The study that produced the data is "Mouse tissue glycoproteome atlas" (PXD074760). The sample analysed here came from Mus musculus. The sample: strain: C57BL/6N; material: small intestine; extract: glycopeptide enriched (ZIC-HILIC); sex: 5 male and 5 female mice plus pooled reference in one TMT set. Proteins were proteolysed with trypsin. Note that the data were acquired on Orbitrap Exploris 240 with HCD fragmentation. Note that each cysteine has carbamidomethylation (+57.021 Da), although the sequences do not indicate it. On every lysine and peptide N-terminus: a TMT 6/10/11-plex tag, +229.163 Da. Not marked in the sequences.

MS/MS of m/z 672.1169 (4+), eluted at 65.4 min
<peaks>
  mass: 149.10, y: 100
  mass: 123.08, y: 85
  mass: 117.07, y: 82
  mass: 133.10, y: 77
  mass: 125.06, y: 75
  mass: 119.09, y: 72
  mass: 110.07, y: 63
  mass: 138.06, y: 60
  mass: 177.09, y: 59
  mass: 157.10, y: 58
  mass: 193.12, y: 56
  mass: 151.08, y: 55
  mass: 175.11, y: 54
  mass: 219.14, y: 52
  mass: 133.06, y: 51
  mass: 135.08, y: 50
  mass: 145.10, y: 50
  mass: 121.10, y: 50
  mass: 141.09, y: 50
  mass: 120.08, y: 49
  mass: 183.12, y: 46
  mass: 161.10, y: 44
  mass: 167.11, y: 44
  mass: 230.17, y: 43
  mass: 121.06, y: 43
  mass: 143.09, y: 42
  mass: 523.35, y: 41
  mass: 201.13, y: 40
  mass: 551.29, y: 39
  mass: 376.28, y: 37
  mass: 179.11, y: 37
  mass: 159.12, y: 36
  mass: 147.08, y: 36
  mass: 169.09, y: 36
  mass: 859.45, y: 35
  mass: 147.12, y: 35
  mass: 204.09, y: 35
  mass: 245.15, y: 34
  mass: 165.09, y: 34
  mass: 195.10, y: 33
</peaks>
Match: RAGELTEDEVERVITIMQNPR (0.60); other (0.40)
Observed mass: 2684.438 Da
Explained peaks:
tag ion 230.17
b8++ 551.29
y7 859.45